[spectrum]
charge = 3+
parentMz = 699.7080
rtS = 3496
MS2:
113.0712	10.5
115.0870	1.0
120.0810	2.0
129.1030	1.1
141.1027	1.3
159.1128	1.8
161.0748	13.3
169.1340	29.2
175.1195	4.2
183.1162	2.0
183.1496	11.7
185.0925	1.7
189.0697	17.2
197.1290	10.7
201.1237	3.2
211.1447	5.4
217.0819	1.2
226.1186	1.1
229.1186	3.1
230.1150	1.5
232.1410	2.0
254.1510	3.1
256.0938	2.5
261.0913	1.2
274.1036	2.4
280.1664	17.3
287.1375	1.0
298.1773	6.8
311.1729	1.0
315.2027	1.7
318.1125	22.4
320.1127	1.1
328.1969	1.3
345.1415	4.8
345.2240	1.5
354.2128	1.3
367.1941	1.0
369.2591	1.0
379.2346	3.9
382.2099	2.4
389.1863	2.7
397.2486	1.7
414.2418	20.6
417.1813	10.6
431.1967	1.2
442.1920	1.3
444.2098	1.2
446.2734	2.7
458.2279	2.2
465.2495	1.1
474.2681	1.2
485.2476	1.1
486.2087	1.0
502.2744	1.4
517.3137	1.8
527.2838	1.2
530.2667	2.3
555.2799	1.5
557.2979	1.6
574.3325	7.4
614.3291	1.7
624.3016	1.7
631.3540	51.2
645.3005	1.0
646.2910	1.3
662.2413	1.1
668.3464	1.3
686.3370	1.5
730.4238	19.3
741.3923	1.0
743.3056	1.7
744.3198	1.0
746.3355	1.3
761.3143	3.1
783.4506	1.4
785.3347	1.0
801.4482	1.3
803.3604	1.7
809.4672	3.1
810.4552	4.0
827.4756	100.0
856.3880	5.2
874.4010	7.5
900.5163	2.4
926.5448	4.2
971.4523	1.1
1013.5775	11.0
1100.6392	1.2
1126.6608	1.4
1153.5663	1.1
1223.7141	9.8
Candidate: GMEVIDTGAPLSVPVGGATLGR
Confidence: 0.50
Also possible: GMEVIDTGAPISVPVGGATLGR (prob. 0.50)
Observed mass: 2096.102 Da
Peak identities (top candidate): 161.0748 (a2) | 169.1340 (int(VP-CO)) | 175.1195 (y1) | 183.1496 (int(PL-CO)) | 189.0697 (b2) | 197.1290 (int(VP)) | 201.1237 (int(LS)) | 211.1447 (int(PL)) | 217.0819 (int(DT)) | 226.1186 (int(GAP)) | 229.1186 (int(EV)) | 230.1150 (int(TGA)) | 232.1410 (y2) | 254.1510 (int(PVG)) | 256.0938 (int(DTG-H2O)) | 261.0913 (int(ME)) | 274.1036 (int(DTG)) | 280.1664 (int(PLS-H2O)) | 287.1375 (int(GGAT)) | 298.1773 (int(PLS)) | 311.1729 (int(PVGG)) | 318.1125 (b3) | 328.1969 (y3-NH3) | 345.1415 (int(DTGA)) | 345.2240 (y3) | 382.2099 (int(PVGGA)) | 389.1863 (a4) | 397.2486 (int(PLSV)) | 414.2418 (y9++) | 417.1813 (b4) | 446.2734 (y4) | 502.2744 (a5) | 517.3137 (y5) | 530.2667 (b5) | 574.3325 (y6) | 614.3291 (y7-NH3) | 631.3540 (y7) | 730.4238 (y8) | 746.3355 (b7) | 803.3604 (b8) | 809.4672 (y9-H2O) | 810.4552 (y9-NH3) | 827.4756 (y9) | 856.3880 (b9-H2O) | 874.4010 (b9) | 926.5448 (y10) | 971.4523 (b10) | 1013.5775 (y11) | 1126.6608 (y12) | 1153.5663 (b12-H2O) | 1223.7141 (y13)

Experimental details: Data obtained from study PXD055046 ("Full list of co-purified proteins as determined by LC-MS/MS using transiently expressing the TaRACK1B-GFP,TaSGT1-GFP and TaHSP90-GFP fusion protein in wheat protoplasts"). The sample was obtained from Triticum aestivum. Conditions of this sample: material: protoplasts; genotype: transient expression of TaSGT1-GFP; treatment: bait TaSGT1-GFP; time: 16 h after transfection; extract: immunoprecipitation eluate. Cleaved with trypsin. Which fragmentation method? HCD.